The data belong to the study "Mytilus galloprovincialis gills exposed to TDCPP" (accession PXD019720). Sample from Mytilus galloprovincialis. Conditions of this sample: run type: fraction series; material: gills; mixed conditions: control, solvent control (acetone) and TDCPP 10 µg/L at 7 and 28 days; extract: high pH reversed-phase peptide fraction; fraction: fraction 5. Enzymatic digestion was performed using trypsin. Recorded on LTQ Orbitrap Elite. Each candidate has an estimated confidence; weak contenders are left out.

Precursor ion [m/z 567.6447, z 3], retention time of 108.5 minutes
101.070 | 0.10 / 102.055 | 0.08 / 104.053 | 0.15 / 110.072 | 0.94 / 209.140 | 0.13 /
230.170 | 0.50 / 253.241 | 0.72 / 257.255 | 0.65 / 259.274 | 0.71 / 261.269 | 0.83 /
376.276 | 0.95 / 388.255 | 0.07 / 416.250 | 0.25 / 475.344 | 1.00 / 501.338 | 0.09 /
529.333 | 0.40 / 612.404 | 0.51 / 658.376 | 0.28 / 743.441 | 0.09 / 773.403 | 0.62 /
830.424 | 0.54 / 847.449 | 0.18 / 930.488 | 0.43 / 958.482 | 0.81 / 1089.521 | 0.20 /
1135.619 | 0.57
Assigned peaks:
376.28 y1 +K[+229.1629]
475.34 y2 +V
612.40 y3 +H
743.44 y4 +M
416.25 b1 +[+229.1629]-W
529.33 b2 +I
658.38 b3 +E
773.40 b4 +D
830.42 b5 +G
958.48 b6 +Q
1089.52 b7 +M
388.26 a1
501.34 a2
930.49 a6
101.07 imm. Q
102.06 imm. E
104.05 imm. M
110.07 imm. H
230.17 whole tag
Interpretation: [+229.1629]-WIEDGQMHVK[+229.1629], 0.99
Modified residues: a TMT 6/10/11-plex tag on the N-terminus and a TMT 6/10/11-plex tag on K10
Calculated monoisotopic mass: 1699.9122 Da
Error: +0.1 ppm
Share of listed intensity explained: 68%
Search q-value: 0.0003
Protein: Fatty acid-binding protein 7, brain (MGAL_10B070918, A0A8B6CDJ8)
Location: 114-123
Taxon: Mytilus galloprovincialis
Measured neutral mass: 1699.912 Da
Residues the ladder does not order: none